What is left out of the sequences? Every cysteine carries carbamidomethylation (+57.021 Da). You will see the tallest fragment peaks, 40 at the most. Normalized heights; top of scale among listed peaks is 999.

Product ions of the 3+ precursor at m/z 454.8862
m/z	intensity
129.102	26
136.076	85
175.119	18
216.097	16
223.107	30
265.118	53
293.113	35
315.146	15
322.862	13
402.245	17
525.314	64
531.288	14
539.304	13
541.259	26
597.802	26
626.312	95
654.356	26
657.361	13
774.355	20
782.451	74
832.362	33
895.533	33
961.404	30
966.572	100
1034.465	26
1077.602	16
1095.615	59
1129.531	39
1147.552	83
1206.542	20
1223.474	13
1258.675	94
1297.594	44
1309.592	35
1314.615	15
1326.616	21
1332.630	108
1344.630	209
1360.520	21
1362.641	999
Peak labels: none made
Matches: unidentified
Neutral mass: 1361.637 Da

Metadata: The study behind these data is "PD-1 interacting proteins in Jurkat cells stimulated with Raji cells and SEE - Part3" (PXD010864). Organism of origin: Homo sapiens. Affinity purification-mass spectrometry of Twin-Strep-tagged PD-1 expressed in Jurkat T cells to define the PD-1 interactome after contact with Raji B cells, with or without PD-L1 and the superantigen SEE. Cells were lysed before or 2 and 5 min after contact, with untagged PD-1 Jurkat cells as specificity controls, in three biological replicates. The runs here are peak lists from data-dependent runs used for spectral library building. The sample: strain: Jurkat T cells with Raji B cells; material: cell lysate; extract: Strep-Tactin affinity purification of PD-1 complexes. Digested with trypsin. The mass spectrometer was Orbitrap Fusion Lumos. Fragment m/z values are singly charged equivalents where a charge could be assigned, and as recorded otherwise.